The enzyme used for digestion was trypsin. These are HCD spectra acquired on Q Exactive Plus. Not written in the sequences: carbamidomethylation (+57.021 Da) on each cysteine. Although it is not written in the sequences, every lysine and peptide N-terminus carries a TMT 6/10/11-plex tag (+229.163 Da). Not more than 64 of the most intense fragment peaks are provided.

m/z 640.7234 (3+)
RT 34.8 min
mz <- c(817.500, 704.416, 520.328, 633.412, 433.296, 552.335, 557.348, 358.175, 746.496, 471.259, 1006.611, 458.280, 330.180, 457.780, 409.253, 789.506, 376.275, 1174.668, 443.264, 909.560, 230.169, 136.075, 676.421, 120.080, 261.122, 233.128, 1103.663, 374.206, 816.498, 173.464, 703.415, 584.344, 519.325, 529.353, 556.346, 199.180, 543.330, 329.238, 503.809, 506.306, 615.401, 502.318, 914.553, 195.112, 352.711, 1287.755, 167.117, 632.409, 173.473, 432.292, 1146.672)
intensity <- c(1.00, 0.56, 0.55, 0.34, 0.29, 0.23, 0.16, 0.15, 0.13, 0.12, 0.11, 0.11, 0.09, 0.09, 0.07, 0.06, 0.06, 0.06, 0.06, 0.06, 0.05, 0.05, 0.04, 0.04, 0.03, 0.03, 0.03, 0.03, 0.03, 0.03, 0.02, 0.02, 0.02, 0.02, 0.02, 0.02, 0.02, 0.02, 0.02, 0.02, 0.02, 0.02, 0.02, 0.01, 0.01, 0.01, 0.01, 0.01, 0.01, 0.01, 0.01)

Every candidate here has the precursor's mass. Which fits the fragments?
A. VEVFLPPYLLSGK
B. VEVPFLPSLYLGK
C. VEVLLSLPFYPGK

Option A: VEVFLPPYLLSGK.

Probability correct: 99%
Peak annotations:
  120.080 Imm-F
  136.075 Imm-Y
  167.117 int PP-CO
  195.112 int PP
  230.169 cleaved tag
  233.128 int PY-CO
  261.122 int PY
  329.238 b1
  358.175 int PPY
  374.206 int PYL
  376.275 y1
  433.296 y2
  458.280 b2
  471.259 int LPPY
  502.318 y3-H2O
  503.809 y7++
  520.328 y3
  529.353 a3
  543.330 y8-H2O++
  552.335 y8++
  557.348 b3
  584.344 int PPYLL
  615.401 y4-H2O
  633.412 y4
  676.421 a4
  704.416 b4
  746.496 y5
  789.506 a5
  817.500 b5
  909.560 y6
  914.553 b6
  1006.611 y7
  1103.663 y8
  1146.672 a8
  1174.668 b8
  1287.755 b9